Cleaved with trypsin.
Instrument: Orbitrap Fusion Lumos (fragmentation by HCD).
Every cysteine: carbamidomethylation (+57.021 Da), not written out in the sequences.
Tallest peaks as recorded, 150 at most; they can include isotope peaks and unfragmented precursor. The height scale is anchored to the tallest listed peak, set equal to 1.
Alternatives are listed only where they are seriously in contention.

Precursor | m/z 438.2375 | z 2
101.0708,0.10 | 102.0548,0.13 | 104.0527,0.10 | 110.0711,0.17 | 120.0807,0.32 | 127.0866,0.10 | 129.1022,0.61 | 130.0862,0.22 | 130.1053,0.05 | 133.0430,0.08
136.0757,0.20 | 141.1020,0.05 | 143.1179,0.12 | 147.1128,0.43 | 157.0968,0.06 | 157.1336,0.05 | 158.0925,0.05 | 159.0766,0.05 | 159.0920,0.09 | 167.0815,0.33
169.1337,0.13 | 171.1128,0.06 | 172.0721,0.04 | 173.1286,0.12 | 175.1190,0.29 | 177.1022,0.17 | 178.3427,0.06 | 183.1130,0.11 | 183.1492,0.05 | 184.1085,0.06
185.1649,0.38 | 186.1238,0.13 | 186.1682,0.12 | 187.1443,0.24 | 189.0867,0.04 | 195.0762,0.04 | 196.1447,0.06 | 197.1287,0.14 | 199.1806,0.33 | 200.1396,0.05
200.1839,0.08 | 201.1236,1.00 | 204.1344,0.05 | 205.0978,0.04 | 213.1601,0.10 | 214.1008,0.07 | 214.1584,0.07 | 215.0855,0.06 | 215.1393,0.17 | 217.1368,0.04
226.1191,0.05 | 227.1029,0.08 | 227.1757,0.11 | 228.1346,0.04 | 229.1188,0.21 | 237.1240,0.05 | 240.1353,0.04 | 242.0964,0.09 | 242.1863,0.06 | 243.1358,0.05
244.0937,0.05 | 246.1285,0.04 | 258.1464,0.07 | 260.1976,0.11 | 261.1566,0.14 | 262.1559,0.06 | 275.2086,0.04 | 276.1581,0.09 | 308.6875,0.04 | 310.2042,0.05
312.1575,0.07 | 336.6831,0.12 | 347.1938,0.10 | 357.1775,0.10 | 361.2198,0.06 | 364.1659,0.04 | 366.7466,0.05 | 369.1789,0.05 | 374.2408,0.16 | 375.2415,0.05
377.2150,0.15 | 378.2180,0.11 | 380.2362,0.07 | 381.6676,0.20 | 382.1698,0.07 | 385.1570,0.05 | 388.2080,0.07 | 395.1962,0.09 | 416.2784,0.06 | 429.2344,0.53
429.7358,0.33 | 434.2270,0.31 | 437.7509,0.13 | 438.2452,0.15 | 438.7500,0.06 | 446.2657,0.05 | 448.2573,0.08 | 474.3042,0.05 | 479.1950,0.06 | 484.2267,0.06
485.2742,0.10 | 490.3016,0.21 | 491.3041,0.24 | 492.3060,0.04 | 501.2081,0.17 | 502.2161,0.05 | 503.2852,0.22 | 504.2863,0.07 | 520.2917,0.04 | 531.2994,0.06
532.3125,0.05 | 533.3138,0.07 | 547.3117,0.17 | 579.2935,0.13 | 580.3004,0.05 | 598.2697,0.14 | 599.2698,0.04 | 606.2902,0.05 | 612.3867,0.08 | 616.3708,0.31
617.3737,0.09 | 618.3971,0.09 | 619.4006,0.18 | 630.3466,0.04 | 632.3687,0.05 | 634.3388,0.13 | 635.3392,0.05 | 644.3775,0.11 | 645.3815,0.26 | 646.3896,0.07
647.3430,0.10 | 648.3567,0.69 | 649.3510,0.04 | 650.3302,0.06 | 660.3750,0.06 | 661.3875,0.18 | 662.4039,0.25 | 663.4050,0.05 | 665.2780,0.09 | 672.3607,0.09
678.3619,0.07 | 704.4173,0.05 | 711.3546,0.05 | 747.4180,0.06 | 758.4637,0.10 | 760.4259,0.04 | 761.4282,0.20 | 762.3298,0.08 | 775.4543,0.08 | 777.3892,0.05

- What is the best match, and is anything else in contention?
  QMLENLK
Conf.: near certain

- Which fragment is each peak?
  101.0708 a_1 | 102.0548 imm E | 104.0527 imm M | 129.1022 y_1-H2O | 130.0862 y_1-NH3 | 130.1053 y_1-H2O M+1 | 147.1128 y_1 | 242.0964 b_2-H2O | 242.1863 y_2-H2O | 260.1976 y_2 | 308.6875 y_5++ | 374.2408 y_3 | 375.2415 y_3 M+1 | 429.2344 parent-H2O++ | 429.7358 parent-H2O++ M+1 | 484.2267 b_4-H2O | 485.2742 y_4-H2O | 503.2852 y_4 | 504.2863 y_4 M+1 | 598.2697 b_5-H2O | 599.2698 b_5-H2O M+1 | 616.3708 y_5 | 617.3737 y_5 M+1 | 711.3546 b_6-H2O | 747.4180 y_6

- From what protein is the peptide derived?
  Arginase 2, chloroplastic/mitochondrial (ARGAH2, Q9ZPF5), residues 253 to 259 (shared; other genes: 3).

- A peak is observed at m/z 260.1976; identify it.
  Identity of m/z 260.1976: y_2 - the last 2 residues (LK), charge 1+.

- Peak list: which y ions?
  y1, y2, y3, y4, y5 and y6.